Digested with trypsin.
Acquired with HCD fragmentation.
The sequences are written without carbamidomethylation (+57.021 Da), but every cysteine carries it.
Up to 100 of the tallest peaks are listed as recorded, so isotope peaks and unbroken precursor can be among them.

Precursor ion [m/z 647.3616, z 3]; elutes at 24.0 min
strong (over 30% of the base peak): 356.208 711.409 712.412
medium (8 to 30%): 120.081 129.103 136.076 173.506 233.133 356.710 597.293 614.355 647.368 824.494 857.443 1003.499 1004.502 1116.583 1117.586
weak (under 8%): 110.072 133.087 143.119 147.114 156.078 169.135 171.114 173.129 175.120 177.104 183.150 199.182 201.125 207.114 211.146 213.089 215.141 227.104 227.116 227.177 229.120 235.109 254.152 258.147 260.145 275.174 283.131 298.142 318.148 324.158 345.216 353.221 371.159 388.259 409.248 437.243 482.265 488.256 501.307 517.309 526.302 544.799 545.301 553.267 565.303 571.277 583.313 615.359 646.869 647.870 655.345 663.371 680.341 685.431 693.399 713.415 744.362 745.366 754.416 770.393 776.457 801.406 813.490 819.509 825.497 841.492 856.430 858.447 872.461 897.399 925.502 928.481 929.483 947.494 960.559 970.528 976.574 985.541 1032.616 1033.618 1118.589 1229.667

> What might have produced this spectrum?
MKPGVVEDFILPPEIQK, 99%

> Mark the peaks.
120.081 = immonium F, 129.103 = y1-H2O, 147.114 = y1, 183.150 = int LP-CO, 199.182 = int IL-CO, 201.125 = int VE-CO, 211.146 = int LP, 227.104 = int PE, 227.177 = int IL, 229.120 = int VE, 254.152 = int PGV, 258.147 = y2-NH3, 260.145 = b2, 275.174 = y2, 324.158 = int PPE, 353.221 = int PGVV, 356.208 = y6 2+, 356.710 = y6 2+ isotope, 388.259 = y3, 437.243 = int LPPE, 482.265 = int PGVVE, 565.303 = int PPEIQ, 597.293 = int PGVVED, 614.355 = y5, 615.359 = y5 isotope, 655.345 = b12-NH3 2+, 693.399 = y6-H2O, 711.409 = y6, 712.412 = y6 isotope, 713.415 = y6 2nd isotope, 824.494 = y7, 825.497 = y7 isotope, 856.430 = b8, 1003.499 = b9, 1004.502 = b9 isotope, 1116.583 = b10, 1117.586 = b10 isotope, 1118.589 = b10 2nd isotope, 1229.667 = b11

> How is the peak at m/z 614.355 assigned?
What appears at m/z 614.355 is y5, namely the last 5 residues (PEIQK), charge 1+.

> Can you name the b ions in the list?
b2, b8, b9, b10 and b11.

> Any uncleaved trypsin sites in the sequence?
No site was missed.